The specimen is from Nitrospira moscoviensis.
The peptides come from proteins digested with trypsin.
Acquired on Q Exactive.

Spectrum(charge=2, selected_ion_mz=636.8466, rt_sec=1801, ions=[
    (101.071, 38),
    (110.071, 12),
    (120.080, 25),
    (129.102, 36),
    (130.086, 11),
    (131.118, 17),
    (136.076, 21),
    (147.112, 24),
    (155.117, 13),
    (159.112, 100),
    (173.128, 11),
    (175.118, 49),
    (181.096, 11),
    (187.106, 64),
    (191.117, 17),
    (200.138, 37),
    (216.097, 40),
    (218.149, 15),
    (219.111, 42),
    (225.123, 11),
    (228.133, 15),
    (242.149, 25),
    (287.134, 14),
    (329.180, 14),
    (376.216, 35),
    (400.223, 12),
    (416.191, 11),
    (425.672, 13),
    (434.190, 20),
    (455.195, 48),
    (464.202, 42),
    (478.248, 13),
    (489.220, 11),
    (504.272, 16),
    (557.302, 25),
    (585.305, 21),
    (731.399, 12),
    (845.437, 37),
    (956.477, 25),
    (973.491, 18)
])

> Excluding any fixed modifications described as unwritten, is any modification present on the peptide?
No, none to report.

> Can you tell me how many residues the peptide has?
12 amino acid residues.

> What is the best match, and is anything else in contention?
SVIQNNLQSAAK (99%)

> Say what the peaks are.
159.112: a2, 187.106: b2, 101.071: Q immonium, 200.138: y2-H2O, 845.437: y8, 129.102: y1-H2O, 376.216: y4, 956.477: y9-NH3, 147.112: y1, 973.491: y9, 504.272: y5, 218.149: y2, 329.180: LQS internal, 287.134: QSA internal, 478.248: y9-H2O++, 731.399: y7, 130.086: y1-NH3

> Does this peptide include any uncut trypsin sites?
There are none.

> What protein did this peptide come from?
Radical SAM core domain-containing protein (NITMOv2_1729, A0A0K2GBA0), residues 471 to 482.

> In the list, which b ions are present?
b2.

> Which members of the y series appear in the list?
y1, y2, y4, y5, y7, y8 and y9.